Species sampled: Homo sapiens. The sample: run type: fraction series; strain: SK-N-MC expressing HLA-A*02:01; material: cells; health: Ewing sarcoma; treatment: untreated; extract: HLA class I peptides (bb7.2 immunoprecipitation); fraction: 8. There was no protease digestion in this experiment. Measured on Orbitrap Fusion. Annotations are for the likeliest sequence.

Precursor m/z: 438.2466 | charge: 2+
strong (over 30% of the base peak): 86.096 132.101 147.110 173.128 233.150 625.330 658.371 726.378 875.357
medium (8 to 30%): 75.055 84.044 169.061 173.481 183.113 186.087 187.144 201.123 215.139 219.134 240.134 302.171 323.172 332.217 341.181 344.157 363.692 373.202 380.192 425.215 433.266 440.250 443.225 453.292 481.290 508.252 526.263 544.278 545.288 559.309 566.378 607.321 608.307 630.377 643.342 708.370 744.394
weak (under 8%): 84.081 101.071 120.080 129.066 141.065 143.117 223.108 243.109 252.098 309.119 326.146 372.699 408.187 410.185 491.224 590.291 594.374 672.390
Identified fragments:
- 84.04: immonium Q-NH3
- 86.10: immonium L/I
- 101.07: immonium Q
- 132.10: y_1
- 169.06: b_2-NH3
- 173.13: internal TV-CO
- 183.11: internal TV-H2O
- 186.09: b_2
- 201.12: internal TV
- 215.14: y_2-H2O
- 233.15: y_2
- 243.11: b_3
- 302.17: internal TVT
- 326.15: b_4-H2O
- 332.22: y_3
- 344.16: b_4
- 425.22: b_5-H2O
- 433.27: y_4
- 443.23: b_5
- 526.26: b_6-H2O
- 544.28: b_6
- 625.33: b_7-H2O
- 643.34: b_7
- 672.39: y_7-H2O
- 726.38: b_8-H2O
- 744.39: b_8
Best match: GQGTVTVTL 0.99
Formula: C37H66N10O14 | Explained intensity: 57% | Backbone bonds with an ion: 7 of 8 | Source protein: Nuclear transcription factor Y subunit alpha (NFYA, P23511) | Taxon: Homo sapiens | Measured neutral mass: 874.479 Da | Order not shown by the fragments: G1-Q2